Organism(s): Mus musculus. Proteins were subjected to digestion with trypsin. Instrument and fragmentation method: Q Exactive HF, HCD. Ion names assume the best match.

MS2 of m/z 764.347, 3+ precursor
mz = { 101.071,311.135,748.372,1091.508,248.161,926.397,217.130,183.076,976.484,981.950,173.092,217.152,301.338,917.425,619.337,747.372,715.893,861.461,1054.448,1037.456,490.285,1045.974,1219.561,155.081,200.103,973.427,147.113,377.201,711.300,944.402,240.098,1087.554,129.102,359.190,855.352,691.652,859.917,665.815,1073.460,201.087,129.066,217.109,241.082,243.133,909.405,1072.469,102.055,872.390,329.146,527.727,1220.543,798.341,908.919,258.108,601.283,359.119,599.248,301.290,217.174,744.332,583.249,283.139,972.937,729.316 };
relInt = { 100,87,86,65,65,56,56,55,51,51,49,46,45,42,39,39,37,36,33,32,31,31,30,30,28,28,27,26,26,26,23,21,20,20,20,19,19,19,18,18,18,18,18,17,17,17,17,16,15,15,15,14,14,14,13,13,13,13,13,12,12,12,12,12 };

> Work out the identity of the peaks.
147.113 -> y1 | 248.161 -> y2 | 377.201 -> y3 | 490.285 -> y4 | 619.337 -> y5 | 748.372 -> y6 | 861.461 -> y7 | 976.484 -> y8 | 1091.508 -> y9 | 1219.561 -> y10 | 859.917 -> y14^2 | 917.425 -> y15^2 | 981.950 -> y16^2 | 1045.974 -> y17^2 | 201.087 -> b2 | 329.146 -> b3 | 729.316 -> b6 | 944.402 -> b8 | 1072.469 -> b9 | 129.102 -> y1-H2O | 359.190 -> y3-H2O | 601.283 -> y10-H2O^2 | 908.919 -> y15-NH3^2 | 972.937 -> y16-H2O^2 | 973.427 -> y16-NH3^2 | 1037.456 -> y17-NH3^2 | 183.076 -> b2-H2O | 311.135 -> b3-H2O | 711.300 -> b6-H2O | 798.341 -> b7-H2O | 926.397 -> b8-H2O | 1054.448 -> b9-H2O | 527.727 -> b9-H2O^2 | 102.055 -> a1 | 173.092 -> a2 | 200.103 -> AQ internal | 240.098 -> QE-H2O internal | 243.133 -> IE internal | 258.108 -> QE internal | 359.119 -> QDD internal | 101.071 -> immonium Q

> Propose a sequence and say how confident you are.
1. EAQEDRSQQQDDIEELETK - 99%